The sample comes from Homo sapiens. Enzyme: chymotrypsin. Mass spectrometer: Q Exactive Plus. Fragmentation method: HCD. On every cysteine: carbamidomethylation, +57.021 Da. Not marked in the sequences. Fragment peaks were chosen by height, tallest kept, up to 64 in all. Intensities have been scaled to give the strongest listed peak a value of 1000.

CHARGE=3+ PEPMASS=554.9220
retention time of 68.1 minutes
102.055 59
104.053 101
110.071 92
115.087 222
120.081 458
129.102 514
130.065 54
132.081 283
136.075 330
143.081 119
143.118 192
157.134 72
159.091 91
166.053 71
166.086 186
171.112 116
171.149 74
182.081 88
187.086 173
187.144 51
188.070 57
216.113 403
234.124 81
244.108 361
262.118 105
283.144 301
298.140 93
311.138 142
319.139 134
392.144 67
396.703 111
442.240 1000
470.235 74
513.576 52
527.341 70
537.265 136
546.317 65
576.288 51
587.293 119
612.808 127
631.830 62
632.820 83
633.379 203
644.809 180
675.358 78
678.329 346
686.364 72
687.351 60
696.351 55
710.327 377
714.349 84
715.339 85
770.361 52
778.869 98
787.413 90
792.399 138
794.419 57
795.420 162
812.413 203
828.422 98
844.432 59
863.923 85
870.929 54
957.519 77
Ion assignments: 102.06: E immonium, 104.05: M immonium, 110.07: H immonium, 159.09: W immonium, 187.09: y1-H2O, 216.11: a2, 244.11: b2, 546.32: y4, 587.29: y9^2, 612.81: y10-CH4SO^2, 644.81: y10^2, 675.36: y5, 678.33: y11-CH4SO^2, 710.33: y11^2, 812.41: y6
Candidate: GWMDM[Oxidation]TIHEGKRW (0.99)
Mods: oxidation on M5
Chemical formula: C73H107N21O20S2
Matched intensity: 28%
Bond coverage: 6 of 12
Protein's organism: Homo sapiens
Order taken from the database: G1-W2, M5-I7, G10-W13